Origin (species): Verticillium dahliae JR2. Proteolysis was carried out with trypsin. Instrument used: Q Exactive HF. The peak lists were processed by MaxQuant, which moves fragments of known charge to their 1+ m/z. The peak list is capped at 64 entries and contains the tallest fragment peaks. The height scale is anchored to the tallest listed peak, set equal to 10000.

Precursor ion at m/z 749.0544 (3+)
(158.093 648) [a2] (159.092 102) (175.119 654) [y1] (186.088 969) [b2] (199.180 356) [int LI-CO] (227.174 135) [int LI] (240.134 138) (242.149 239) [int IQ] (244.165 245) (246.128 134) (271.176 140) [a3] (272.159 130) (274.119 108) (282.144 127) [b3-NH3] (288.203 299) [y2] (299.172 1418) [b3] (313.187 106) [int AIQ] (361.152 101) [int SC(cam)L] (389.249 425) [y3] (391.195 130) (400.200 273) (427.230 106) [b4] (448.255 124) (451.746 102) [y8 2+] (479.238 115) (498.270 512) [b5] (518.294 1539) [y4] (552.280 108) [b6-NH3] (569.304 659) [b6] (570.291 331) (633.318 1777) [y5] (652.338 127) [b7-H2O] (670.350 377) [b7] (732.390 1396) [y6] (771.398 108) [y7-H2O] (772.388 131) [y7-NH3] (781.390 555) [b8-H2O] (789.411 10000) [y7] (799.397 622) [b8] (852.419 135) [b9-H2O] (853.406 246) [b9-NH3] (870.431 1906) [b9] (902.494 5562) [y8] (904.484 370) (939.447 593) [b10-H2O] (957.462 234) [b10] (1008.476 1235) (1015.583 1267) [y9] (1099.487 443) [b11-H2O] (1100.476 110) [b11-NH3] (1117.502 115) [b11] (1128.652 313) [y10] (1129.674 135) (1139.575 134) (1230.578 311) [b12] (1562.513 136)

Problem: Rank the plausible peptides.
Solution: NAIQAATEASC(cam)LILGVDETIR
Assignment confidence: secure, 99%

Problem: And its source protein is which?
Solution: T-complex protein 1 subunit eta (BJF96_g4969, A0A2J8DBN1), residues 504 to 524.